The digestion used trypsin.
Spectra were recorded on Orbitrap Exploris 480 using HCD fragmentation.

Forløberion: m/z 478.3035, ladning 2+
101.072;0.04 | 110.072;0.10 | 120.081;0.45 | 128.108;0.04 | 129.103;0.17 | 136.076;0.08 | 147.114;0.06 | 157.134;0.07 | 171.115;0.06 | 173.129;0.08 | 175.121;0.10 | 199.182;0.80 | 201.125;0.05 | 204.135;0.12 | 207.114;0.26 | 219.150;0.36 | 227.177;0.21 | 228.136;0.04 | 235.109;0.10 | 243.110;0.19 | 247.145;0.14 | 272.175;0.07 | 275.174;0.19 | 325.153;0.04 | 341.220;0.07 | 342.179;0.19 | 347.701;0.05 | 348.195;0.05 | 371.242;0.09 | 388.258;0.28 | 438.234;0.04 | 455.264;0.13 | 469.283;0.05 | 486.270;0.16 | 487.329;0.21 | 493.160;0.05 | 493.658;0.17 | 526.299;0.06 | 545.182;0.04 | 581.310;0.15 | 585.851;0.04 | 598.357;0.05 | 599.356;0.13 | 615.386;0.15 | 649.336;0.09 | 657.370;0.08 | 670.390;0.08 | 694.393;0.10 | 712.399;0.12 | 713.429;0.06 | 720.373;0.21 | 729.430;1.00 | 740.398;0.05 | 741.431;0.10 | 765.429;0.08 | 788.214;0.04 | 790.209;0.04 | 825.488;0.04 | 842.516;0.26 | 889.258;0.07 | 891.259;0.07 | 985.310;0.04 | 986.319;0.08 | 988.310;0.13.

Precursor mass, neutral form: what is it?
Evaluating 2 × (m/z − 1.00728) gives 954.592 Da.

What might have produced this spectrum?
1. LLNQVLAGK: 0.99

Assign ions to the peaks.
101.072: Imm-Q, 129.103: y1-H2O, 147.114: y1, 199.182: a2, 204.135: y2, 227.177: b2, 228.136: int. LN, 243.110: int. NQ, 275.174: y3, 341.220: b3, 342.179: int. NQV, 388.258: y4, 455.264: int. LNQV, 469.283: b4, 487.329: y5, 598.357: y6-NH3, 615.386: y6, 712.399: y7-NH3, 729.430: y7, 825.488: y8-NH3, 842.516: y8
Further peaks fit a co-eluting peptide: SFAYDVPR, charge 2, m/z 477.74; its peaks: 175.121: y1, 235.109: b2, 272.175: y2, 371.242: y3, 486.270: y4, 649.336: y5, 720.373: y6